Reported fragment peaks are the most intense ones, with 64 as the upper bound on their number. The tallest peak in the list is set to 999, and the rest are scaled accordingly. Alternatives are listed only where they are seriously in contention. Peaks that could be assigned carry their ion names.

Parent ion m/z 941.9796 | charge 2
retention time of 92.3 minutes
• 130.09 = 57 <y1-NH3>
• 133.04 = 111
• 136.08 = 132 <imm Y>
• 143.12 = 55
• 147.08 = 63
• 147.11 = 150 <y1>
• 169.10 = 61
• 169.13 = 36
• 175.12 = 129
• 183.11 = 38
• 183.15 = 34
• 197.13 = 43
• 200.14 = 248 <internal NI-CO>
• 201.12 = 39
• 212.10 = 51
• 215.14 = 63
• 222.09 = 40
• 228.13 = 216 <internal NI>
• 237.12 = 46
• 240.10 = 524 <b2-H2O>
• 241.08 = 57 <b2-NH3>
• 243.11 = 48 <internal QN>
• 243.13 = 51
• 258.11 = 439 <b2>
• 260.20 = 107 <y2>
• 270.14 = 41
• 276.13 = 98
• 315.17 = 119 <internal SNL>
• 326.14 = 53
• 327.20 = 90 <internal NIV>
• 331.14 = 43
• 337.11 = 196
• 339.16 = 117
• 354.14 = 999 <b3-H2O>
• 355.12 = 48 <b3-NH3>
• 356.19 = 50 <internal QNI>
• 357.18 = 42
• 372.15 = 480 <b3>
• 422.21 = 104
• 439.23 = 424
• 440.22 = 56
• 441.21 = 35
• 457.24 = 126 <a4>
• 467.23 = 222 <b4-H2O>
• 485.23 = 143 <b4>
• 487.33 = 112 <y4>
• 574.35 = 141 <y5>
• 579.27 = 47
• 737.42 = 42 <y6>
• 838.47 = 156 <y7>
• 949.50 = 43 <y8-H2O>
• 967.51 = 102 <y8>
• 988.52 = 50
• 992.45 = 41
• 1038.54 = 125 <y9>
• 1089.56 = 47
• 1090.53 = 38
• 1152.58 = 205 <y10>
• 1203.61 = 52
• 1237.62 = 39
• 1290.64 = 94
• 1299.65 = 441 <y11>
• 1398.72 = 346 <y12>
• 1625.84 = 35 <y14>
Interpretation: EQNIVFNAETYSNLIK
Probability: 99%
Mods: none
Backbone bonds with an ion: 13 of 15
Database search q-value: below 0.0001
Residues whose order the peaks leave open: E1-Q2, N13-L14

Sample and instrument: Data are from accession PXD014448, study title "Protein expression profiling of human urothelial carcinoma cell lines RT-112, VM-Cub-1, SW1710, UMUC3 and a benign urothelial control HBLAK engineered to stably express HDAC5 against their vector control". The analysed material came from Homo sapiens. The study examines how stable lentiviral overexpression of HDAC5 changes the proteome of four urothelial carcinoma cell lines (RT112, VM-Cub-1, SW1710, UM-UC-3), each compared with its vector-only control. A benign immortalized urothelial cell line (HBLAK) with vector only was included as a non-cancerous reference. Recorded for this sample: strain: RT-112; material: cultured cells; genotype: HDAC5 overexpression (lentiviral); health: urothelial carcinoma; medium: DMEM GlutaMAX with 10% fetal calf serum. Proteins were digested with trypsin. Spectra were recorded on Q Exactive using HCD fragmentation.